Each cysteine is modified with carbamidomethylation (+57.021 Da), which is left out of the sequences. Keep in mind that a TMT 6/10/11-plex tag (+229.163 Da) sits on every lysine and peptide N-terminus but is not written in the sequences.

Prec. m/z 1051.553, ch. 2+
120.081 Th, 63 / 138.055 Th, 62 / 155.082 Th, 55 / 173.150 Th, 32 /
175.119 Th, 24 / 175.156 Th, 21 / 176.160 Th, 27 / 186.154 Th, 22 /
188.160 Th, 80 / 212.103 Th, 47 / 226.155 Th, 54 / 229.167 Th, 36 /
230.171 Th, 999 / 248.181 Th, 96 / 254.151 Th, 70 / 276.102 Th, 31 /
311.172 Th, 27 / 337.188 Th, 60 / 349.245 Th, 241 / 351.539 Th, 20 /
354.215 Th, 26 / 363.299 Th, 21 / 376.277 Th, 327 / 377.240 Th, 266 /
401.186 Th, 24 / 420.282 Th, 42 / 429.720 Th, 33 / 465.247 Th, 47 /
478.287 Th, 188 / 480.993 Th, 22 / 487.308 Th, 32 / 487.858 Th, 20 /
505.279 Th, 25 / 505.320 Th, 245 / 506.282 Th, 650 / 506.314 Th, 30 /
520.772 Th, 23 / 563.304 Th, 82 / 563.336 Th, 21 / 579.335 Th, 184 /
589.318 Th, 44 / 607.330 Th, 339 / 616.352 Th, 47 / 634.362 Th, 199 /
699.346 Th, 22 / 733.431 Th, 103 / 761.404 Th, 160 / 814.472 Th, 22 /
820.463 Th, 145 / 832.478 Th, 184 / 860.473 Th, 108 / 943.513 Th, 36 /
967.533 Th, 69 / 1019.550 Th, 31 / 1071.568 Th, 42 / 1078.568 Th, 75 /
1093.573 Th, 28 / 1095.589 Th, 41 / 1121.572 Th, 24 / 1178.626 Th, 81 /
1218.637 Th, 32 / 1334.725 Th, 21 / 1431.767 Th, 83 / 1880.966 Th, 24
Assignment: FETPGVM(ox)QFSVEEK - 99%
Theoretical neutral mass: 2101.0807 Da; Cleavages seen: 12 of 13; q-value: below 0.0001; Protein: 2-oxoglutarate dehydrogenase-like, mitochondrial (Ogdhl, E9Q7L0); Position in protein: 244-257; Species: Mus musculus; Observed mass: 2101.091 Da; Order not shown by the fragments: P4-G5
Peak identities:
120.081 Th, 63 immonium F / 138.055 Th, 62 n/a / 155.082 Th, 55 int(PG) / 173.150 Th, 32 n/a /
175.119 Th, 24 n/a / 175.156 Th, 21 n/a / 176.160 Th, 27 n/a / 186.154 Th, 22 n/a /
188.160 Th, 80 n/a / 212.103 Th, 47 n/a / 226.155 Th, 54 n/a / 229.167 Th, 36 n/a /
230.171 Th, 999 cleaved tag / 248.181 Th, 96 n/a / 254.151 Th, 70 int(PGV) / 276.102 Th, 31 int(M(ox)Q) /
311.172 Th, 27 n/a / 337.188 Th, 60 n/a / 349.245 Th, 241 a1 / 351.539 Th, 20 n/a /
354.215 Th, 26 n/a / 363.299 Th, 21 n/a / 376.277 Th, 327 y1 / 377.240 Th, 266 b1 /
401.186 Th, 24 int(PGVM(ox)) / 420.282 Th, 42 n/a / 429.720 Th, 33 n/a / 465.247 Th, 47 n/a /
478.287 Th, 188 a2 / 480.993 Th, 22 n/a / 487.308 Th, 32 y2-H2O / 487.858 Th, 20 n/a /
505.279 Th, 25 n/a / 505.320 Th, 245 y2 / 506.282 Th, 650 b2 / 506.314 Th, 30 n/a /
520.772 Th, 23 n/a / 563.304 Th, 82 n/a / 563.336 Th, 21 n/a / 579.335 Th, 184 a3 /
589.318 Th, 44 b3-H2O / 607.330 Th, 339 b3 / 616.352 Th, 47 y3-H2O / 634.362 Th, 199 y3 /
699.346 Th, 22 n/a / 733.431 Th, 103 y4 / 761.404 Th, 160 b5 / 814.472 Th, 22 n/a /
820.463 Th, 145 y5 / 832.478 Th, 184 a6 / 860.473 Th, 108 b6 / 943.513 Th, 36 b7-CH4SO /
967.533 Th, 69 y6 / 1019.550 Th, 31 parent-CH4SO²⁺ / 1071.568 Th, 42 b8-CH4SO / 1078.568 Th, 75 y7-NH3 /
1093.573 Th, 28 n/a / 1095.589 Th, 41 y7 / 1121.572 Th, 24 n/a / 1178.626 Th, 81 y8-CH4SO /
1218.637 Th, 32 b9-CH4SO / 1334.725 Th, 21 y10-CH4SO / 1431.767 Th, 83 y11-CH4SO / 1880.966 Th, 24 n/a

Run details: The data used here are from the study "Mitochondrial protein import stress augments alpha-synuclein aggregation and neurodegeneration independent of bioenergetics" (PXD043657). The sample was taken from Mus musculus. Recorded for this sample: material: spinal cord, Triton X-100 insoluble fraction; extract: 0.5% Triton X-100 insoluble fraction. Proteolysis: trypsin. Mass spectrometer: Orbitrap Fusion Lumos.